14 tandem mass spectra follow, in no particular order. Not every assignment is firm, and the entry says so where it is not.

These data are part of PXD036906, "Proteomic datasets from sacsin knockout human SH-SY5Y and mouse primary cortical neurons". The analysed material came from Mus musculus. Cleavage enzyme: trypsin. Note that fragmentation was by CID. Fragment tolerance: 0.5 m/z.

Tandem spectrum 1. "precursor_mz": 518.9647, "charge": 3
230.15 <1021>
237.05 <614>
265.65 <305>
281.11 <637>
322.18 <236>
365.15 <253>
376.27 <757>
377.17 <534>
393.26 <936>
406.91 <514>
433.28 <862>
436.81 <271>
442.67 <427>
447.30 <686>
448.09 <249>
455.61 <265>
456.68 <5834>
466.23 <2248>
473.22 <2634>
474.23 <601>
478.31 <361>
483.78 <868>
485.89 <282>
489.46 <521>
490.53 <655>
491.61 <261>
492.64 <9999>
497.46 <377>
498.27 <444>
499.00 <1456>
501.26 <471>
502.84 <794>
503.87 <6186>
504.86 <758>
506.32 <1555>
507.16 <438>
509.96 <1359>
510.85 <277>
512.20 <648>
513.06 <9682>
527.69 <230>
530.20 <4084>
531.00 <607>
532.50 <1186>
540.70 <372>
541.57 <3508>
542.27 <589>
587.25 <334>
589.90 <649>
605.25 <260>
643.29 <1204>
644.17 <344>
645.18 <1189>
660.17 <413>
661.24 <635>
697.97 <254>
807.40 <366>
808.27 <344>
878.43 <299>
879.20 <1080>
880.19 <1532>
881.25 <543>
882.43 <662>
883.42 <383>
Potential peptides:
#1 [TMT6plex]-HW[Dioxidation]GGNVLGPK[TMT6plex] (85%)
Error: +0.2 ppm
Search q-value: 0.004
Order not fixed by the main ion series: H1-W2, G3-V6
What each peak is:
376.27: y_1
456.68: b_6^2+
473.22: y_2
474.23: y_2 isotope
485.89: y_8^2+
530.20: y_3
541.57: b_8^2+
643.29: y_4
644.17: y_4 isotope

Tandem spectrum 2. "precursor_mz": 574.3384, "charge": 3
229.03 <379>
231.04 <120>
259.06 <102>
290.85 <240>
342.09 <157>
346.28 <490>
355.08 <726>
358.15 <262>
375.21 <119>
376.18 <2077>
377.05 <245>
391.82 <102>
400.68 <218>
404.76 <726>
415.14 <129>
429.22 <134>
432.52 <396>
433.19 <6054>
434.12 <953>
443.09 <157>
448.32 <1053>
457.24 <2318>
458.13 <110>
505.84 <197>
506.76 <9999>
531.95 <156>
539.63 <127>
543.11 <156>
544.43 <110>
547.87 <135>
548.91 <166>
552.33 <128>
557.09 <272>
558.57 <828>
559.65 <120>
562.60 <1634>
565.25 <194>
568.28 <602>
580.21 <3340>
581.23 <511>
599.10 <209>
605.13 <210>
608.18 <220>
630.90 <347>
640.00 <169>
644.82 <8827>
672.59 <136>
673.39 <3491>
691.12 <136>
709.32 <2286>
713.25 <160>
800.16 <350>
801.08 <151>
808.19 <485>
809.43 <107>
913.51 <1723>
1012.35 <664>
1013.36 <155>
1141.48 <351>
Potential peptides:
#1 [TMT6plex]-QLQNSLVEFGK[TMT6plex] (99%)
Error: +0.5 ppm
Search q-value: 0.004
Protein: Threonine--tRNA ligase 2, cytoplasmic (Tars3, Q8BLY2)
Position in protein: 585-595
Order not fixed by the main ion series: Q1-Q3, N4-S5
What each peak is:
355.08: y_4^2+
376.18: y_1
377.05: y_1 isotope
400.68: b_5^2+
404.76: y_5^2+
433.19: y_2
434.12: y_2 isotope
448.32: b_6-18^2+
457.24: b_6^2+
506.76: b_7^2+
562.60: b_8-18^2+ or b_8-17^2+
568.28: prec-18^3+
580.21: y_3
599.10: b_3
644.82: b_9^2+
673.39: b_10^2+
709.32: y_4
800.16: b_5
801.08: b_5 isotope
808.19: y_5
913.51: b_6
1012.35: b_7
1013.36: b_7 isotope
1141.48: b_8

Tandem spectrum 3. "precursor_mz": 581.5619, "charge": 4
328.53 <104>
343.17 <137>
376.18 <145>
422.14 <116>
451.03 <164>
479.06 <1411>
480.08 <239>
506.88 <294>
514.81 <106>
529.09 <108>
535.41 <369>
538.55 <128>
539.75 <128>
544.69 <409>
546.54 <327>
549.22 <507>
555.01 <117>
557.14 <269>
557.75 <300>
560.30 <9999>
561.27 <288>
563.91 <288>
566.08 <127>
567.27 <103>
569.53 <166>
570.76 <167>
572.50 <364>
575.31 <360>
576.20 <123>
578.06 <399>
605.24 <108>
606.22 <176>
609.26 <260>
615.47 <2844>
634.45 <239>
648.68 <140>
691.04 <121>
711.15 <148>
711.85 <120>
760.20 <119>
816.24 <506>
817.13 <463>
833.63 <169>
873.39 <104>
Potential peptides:
#1 [TMT6plex]-AAAAAADGERPGPGPLLVGC[Carbamidomethyl]SR via the M+1 peak (99%)
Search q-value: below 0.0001
Protein: FMR1 autosomal homolog 2 (Fxr2, A0A991EKZ2)
Position in protein: 6-27
Order not fixed by the main ion series: A1-G12, P13-V18, G19-R22
What each peak is:
479.06: y_4
480.08: y_4 isotope
560.30: y_5-18
634.45: b_12^2+

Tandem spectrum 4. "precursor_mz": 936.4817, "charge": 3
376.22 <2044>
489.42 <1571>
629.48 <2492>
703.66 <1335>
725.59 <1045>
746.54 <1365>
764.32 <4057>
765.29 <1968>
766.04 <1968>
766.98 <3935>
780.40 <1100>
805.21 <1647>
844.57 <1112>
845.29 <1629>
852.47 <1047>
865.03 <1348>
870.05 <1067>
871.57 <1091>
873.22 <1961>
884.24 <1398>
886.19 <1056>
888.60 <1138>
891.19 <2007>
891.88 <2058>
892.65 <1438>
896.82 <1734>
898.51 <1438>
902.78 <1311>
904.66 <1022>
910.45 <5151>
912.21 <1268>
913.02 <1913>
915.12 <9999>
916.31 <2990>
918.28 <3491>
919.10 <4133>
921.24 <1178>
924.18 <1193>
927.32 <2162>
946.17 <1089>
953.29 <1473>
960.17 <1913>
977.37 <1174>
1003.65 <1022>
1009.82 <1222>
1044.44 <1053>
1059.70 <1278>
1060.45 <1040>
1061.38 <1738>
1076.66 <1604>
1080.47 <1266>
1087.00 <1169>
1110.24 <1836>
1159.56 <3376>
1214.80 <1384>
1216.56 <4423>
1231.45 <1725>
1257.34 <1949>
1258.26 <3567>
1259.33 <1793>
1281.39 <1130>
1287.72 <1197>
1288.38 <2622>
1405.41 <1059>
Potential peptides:
#1 [TMT6plex]-QFGMAPSIGPVSFPEAQEGLMGIGR via the M+2 peak (60%)
What each peak is:
629.48: y_12^2+
746.54: y_14^2+
764.32: b_5
765.29: b_5 isotope
844.57: y_16^2+
873.22: y_17^2+
960.17: y_9
1044.44: b_8-17
1061.38: b_8
1080.47: b_19^2+
1257.34: y_12
1287.72: b_23^2+

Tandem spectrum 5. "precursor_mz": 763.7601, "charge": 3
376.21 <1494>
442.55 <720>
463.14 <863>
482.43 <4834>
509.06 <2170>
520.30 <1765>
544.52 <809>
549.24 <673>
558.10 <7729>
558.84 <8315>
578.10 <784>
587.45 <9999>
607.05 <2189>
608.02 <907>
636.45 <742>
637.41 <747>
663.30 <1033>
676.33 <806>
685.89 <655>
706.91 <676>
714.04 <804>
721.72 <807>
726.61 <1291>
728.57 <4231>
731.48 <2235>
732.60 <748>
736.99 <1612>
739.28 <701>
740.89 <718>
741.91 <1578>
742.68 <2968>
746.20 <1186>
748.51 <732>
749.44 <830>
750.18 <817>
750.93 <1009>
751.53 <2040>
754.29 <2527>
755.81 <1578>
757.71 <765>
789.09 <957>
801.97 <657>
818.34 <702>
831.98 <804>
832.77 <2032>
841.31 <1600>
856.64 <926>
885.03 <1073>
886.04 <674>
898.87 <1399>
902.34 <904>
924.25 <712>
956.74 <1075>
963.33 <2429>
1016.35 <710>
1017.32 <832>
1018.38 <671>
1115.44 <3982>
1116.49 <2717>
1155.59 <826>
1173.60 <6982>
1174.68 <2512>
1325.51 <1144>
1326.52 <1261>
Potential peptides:
#1 [TMT6plex]-SAWQSLNVPLPTSASGSK[TMT6plex] via the M+1 peak (99%)
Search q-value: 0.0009
Protein: Double zinc ribbon and ankyrin repeat-containing protein 1 (Dzank1, Q8C008)
Position in protein: 437-454
Order not fixed by the main ion series: S1-S5, P9-L10, P11-A14
What each peak is:
376.21: y_1
463.14: y_2
482.43: y_8^2+
520.30: y_3
587.45: y_10^2+
607.05: b_9^2+ or y_4
663.30: b_10^2+
750.93: y_13^2+
841.31: b_14^2+
885.03: b_15^2+
902.34: b_6
963.33: y_8
1016.35: b_7
1115.44: b_8
1116.49: b_8 isotope
1173.60: y_10
1174.68: y_10 isotope
1325.51: b_10

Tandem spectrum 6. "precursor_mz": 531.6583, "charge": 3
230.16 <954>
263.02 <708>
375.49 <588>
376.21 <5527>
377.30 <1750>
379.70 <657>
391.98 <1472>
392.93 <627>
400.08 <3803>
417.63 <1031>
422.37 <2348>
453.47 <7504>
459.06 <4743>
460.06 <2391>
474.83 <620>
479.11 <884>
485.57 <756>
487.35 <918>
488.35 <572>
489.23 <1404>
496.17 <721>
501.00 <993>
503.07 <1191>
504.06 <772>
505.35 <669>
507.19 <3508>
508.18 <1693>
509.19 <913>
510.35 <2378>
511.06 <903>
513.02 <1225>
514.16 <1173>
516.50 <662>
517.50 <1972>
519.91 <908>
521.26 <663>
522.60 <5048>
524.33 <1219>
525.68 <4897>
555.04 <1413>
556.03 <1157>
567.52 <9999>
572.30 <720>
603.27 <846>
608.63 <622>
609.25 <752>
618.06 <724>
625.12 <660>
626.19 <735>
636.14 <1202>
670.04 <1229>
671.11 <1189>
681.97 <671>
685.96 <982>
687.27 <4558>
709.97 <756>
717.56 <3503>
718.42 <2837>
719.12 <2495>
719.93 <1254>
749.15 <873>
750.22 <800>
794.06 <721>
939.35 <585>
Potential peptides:
#1 [TMT6plex]-NDLDRLFLK[TMT6plex] via the M+1 peak (99%)
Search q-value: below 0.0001
Protein: Cytoskeleton-associated protein 4 (Ckap4, Q8BMK4)
Position in protein: 559-567
Order not fixed by the main ion series: none
What each peak is:
375.49: y_4^2+
376.21: y_1
377.30: y_1 isotope
422.37: b_5^2+
453.47: y_5^2+
459.06: b_2
479.11: b_6^2+
489.23: y_2
511.06: y_6^2+
525.68: prec-18^3+
567.52: y_7^2+
572.30: b_3
625.12: y_8^2+
636.14: y_3
687.27: b_4

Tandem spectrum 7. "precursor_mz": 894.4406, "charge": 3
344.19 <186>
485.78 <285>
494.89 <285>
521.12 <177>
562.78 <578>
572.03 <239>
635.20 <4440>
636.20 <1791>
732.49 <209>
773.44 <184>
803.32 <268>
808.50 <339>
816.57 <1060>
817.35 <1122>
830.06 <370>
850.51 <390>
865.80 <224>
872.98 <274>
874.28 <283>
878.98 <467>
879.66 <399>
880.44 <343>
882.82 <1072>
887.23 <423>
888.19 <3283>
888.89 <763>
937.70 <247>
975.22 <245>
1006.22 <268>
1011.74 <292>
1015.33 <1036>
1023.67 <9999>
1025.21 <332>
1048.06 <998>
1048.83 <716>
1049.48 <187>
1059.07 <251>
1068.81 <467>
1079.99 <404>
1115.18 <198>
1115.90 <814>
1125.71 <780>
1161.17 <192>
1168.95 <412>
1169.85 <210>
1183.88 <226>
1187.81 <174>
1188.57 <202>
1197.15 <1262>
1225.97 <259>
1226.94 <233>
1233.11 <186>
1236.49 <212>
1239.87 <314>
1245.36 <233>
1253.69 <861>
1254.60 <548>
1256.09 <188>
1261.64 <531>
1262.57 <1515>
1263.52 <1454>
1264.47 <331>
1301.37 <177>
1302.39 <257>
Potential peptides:
#1 [TMT6plex]-NSNNNNTATAMGGRPGSGDLAYLR via the M+1 peak (99%)
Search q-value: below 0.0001
Protein: Inner nuclear membrane protein Man1 (Lemd3, Q9WU40)
Position in protein: 74-97
Order not fixed by the main ion series: S2-N6, T7-G12, G13-R14, P15-D19
What each peak is:
635.20: y_5
636.20: y_5 isotope
817.35: b_14^2+
887.23: b_6
888.19: prec-18^3+
1023.67: b_19^2+
1079.99: b_20^2+
1115.90: b_21^2+
1168.95: y_23^2+
1197.15: b_22^2+
1253.69: b_23^2+
1261.64: y_12

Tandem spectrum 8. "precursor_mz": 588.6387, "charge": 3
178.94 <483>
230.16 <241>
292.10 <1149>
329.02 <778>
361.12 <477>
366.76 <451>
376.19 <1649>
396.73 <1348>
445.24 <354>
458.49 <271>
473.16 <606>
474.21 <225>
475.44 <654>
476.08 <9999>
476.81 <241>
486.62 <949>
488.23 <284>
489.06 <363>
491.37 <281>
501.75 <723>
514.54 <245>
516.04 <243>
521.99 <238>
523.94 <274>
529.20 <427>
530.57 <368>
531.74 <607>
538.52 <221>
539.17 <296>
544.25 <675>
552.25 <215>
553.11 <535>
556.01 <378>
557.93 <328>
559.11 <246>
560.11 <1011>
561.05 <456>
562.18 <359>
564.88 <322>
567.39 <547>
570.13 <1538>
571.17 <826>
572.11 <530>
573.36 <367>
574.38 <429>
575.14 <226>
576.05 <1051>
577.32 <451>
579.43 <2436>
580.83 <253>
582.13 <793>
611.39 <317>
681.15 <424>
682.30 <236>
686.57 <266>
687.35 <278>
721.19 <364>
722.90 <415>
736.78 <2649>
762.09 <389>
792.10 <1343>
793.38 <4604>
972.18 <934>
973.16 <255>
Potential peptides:
#1 [TMT6plex]-SVSAFAPIC[Carbamidomethyl]NPVLC[Carbamidomethyl] (90%)
Error: -0.4 ppm
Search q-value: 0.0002
Protein: S-formylglutathione hydrolase (Esd, Q9R0P3)
Position in protein: 168-181
Order not fixed by the main ion series: S1-F5, P7-I8, C9-N10, P11-V12
What each peak is:
178.94: y_1
292.10: y_2
396.73: b_6^2+
488.23: y_4
721.19: b_5
736.78: b_12^2+
762.09: y_6
792.10: b_6
793.38: b_13^2+
972.18: y_8
973.16: y_8 isotope

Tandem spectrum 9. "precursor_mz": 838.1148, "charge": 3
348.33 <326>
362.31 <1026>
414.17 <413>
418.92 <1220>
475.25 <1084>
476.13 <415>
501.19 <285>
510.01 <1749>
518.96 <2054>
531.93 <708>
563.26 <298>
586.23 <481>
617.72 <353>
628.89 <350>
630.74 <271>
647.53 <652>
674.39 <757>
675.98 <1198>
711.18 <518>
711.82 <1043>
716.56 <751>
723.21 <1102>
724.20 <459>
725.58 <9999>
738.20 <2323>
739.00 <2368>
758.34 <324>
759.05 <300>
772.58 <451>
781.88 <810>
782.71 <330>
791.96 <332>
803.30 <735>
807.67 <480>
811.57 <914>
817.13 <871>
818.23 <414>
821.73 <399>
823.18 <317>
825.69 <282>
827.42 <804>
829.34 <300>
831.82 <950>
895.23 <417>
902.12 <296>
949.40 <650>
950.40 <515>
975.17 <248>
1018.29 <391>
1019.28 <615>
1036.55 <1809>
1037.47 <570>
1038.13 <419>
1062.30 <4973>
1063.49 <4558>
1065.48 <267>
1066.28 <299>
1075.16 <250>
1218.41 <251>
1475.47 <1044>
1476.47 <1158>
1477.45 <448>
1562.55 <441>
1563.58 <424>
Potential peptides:
#1 [TMT6plex]-VLGSHLLSPC[Carbamidomethyl]GVPELC[Carbamidomethyl]SISTR via the M+1 peak (99%)
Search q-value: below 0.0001
Protein: ERI1 exoribonuclease 3 (Eri3, Q8C460)
Position in protein: 101-121
Order not fixed by the main ion series: V1-S4, H5-L7, P9-C10, P13-C16, S17-R21
What each peak is:
362.31: b_5^2+ or y_6^2+
414.17: a_2
418.92: b_6^2+ or y_7^2+
475.25: b_7^2+
518.96: b_8^2+
563.26: y_5
586.23: b_4
675.98: b_11^2+
723.21: b_5 or y_6
725.58: b_12^2+
738.20: y_13^2+
781.88: y_14^2+
831.82: prec-18^3+
949.40: b_7
1036.55: b_8
1037.47: b_8 isotope
1062.30: y_9
1218.41: y_11
1475.47: y_13
1476.47: y_13 isotope
1562.55: y_14
1563.58: y_14 isotope

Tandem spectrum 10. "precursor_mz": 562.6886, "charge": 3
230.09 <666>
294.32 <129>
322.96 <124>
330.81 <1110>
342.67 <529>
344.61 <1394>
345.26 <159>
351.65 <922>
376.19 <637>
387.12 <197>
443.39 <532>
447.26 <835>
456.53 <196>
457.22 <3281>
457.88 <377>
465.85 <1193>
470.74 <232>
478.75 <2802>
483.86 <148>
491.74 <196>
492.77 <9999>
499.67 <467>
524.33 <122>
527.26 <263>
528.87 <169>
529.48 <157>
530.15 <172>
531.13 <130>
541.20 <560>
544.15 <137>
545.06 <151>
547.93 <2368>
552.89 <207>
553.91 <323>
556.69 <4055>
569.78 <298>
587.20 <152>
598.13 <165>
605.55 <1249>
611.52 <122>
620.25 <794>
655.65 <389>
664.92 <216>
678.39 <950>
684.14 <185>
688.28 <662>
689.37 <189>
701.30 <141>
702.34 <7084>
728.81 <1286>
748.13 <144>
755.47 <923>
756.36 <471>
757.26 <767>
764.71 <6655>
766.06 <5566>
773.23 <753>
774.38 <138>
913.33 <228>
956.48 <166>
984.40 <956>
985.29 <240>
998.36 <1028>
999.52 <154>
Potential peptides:
#1 [TMT6plex]-TK[TMT6plex]PQAPGTAK[TMT6plex] (99%)
Error: -0.3 ppm
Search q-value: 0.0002
Protein: Protein piccolo (Pclo, Q9QYX7)
Position in protein: 244-253
Order not fixed by the main ion series: P3-Q4
What each peak is:
330.81: b_1
342.67: y_5-18^2+
344.61: b_2^2+
351.65: y_5^2+
376.19: y_1
447.26: y_2
457.22: b_4^2+
492.77: b_5^2+
499.67: y_8^2+
541.20: b_6^2+
547.93: y_3
556.69: prec-18^3+
569.78: b_7^2+
620.25: b_8^2+
655.65: b_9^2+
678.39: y_9^2+
688.28: b_2
689.37: b_2 isotope
702.34: y_5
757.26: a_3
773.23: y_6
774.38: y_6 isotope
913.33: b_4
984.40: b_5
985.29: b_5 isotope
998.36: y_8
999.52: y_8 isotope

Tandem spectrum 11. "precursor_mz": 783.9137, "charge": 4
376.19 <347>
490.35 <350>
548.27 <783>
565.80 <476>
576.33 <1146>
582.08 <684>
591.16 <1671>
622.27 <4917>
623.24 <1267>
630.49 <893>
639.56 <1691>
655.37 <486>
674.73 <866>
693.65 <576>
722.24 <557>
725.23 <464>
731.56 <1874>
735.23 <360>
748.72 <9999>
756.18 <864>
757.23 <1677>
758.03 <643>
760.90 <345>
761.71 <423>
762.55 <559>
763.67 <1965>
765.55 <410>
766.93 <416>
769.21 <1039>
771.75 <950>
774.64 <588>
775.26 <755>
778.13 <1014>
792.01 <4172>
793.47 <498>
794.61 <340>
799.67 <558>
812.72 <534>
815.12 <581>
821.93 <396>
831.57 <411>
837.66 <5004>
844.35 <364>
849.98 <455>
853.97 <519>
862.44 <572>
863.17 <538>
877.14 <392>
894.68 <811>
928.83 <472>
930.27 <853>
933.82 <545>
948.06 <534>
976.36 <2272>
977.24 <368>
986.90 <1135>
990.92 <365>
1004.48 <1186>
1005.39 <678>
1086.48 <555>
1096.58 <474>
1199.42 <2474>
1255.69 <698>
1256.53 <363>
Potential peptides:
#1 [TMT6plex]-K[TMT6plex]YVDLTVSFAPDADGDEDLPGPPVR via the M+1 peak (99%)
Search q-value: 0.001
Protein: Ubiquitin-like modifier-activating enzyme 6 (Uba6, Q8C7R4)
Position in protein: 1020-1044
Order not fixed by the main ion series: K1-V7, S8-A10, P11-D14, G15-D18, P20-R25
What each peak is:
576.33: y_11^2+
622.27: y_6
623.24: y_6 isotope
639.56: b_7^2+
792.01: b_10^2+
1199.42: b_18^2+
1255.69: b_19^2+

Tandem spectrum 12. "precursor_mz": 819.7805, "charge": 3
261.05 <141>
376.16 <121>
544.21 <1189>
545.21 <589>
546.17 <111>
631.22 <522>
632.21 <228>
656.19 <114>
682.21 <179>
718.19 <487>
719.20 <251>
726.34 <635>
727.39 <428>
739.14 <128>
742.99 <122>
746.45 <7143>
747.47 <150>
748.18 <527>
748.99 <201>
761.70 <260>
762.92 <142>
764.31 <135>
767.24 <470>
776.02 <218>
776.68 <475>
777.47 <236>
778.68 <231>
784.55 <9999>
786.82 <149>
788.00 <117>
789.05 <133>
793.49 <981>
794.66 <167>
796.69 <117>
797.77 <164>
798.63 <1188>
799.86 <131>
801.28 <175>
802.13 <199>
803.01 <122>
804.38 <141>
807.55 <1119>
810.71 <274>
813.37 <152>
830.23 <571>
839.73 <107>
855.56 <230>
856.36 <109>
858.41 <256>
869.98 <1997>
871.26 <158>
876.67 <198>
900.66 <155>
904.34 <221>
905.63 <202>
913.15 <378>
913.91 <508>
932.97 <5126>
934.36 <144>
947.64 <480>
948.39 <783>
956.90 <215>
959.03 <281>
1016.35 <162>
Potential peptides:
#1 [TMT6plex]-LGVAGVPEDGEQLGWSSPAK[TMT6plex] via the M+2 peak (60%)
What each peak is:
544.21: y_3
631.22: y_4
632.21: y_4 isotope
718.19: y_5
719.20: y_5 isotope
726.34: b_6
767.24: b_14-18^2+
904.34: y_6

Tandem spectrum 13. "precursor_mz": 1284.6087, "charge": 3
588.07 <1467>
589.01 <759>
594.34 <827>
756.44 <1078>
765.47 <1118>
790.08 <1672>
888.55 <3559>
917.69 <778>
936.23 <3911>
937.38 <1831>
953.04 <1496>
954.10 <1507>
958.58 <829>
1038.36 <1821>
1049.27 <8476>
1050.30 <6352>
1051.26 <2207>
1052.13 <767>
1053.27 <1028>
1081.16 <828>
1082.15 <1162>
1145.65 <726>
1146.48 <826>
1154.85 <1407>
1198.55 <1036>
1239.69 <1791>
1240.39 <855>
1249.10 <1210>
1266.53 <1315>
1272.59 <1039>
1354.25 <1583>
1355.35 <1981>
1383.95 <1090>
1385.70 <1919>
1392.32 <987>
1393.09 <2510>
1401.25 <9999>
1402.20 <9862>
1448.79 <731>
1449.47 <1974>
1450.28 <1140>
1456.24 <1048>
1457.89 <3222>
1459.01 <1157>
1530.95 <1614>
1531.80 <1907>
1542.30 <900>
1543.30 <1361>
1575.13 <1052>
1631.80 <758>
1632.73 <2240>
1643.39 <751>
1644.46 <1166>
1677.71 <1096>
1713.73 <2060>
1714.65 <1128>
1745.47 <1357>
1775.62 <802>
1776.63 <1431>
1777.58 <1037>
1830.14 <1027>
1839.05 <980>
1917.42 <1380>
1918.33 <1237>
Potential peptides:
#1 [TMT6plex]-HQVVQDLPPANTFVGTGDTTSTGSEQYSDYSYR via the M+2 peak (90%)
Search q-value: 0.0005
Protein: Protocadherin 1 (Pcdh1, F7BJK1)
Position in protein: 830-862
Order not fixed by the main ion series: H1-D6, P9-T12, F13-V14, G15-D18, S21-T22, G23-E25, S28-D29, Y30-R33
What each peak is:
588.07: y_4
589.01: y_4 isotope
765.47: b_12^2+
790.08: y_6
888.55: b_14^2+
936.23: b_6
937.38: b_6 isotope
953.04: y_7
958.58: y_17^2+ or b_16-18^2+
1049.27: b_7
1050.30: b_7 isotope
1053.27: b_18^2+
1081.16: y_8
1146.48: b_8
1154.85: b_20^2+
1354.25: y_11
1401.25: y_26^2+
1449.47: b_26^2+
1457.89: y_27^2+
1530.95: b_27^2+
1542.30: y_13
1631.80: b_29^2+
1643.39: y_14
1775.62: b_14

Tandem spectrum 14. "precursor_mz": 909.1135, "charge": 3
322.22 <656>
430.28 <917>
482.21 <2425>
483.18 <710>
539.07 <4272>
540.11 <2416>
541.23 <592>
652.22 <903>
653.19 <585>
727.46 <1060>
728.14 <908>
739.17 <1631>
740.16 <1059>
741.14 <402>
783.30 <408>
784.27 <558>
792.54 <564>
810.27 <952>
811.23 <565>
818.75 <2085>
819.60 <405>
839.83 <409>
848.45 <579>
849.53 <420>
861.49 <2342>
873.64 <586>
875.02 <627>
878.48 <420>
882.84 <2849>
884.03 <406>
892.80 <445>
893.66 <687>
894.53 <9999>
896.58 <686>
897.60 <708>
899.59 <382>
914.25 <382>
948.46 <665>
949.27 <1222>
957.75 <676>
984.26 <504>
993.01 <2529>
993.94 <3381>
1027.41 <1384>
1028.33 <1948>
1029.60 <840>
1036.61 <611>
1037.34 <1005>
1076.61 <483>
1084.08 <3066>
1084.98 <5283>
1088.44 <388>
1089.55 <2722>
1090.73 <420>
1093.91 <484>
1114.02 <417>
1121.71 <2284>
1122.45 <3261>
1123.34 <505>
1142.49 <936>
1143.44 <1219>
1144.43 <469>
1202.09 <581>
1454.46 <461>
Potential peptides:
#1 [TMT6plex]-SLPSNGELDPDVLESMASLGC[Carbamidomethyl]FR via the M+2 peak (99%)
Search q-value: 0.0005
Protein: Serine/threonine-protein kinase BRSK1 (Brsk1, Q5RJI5)
Position in protein: 308-330
Order not fixed by the main ion series: S1-L2, P3-E7, P10-V12, L13-E14, S15-M16, C21-R23
What each peak is:
430.28: b_2
482.21: y_3
483.18: y_3 isotope
539.07: y_4
652.22: y_5
727.46: b_12^2+
739.17: y_6
810.27: y_7
811.23: y_7 isotope
848.45: b_14^2+
882.84: b_15-18^2+
914.25: b_7
948.46: b_16-18^2+
993.01: b_17^2+
1027.41: b_8
1028.33: y_9
1036.61: b_18^2+
1084.08: b_19-18^2+
1121.71: b_20^2+
1142.49: b_9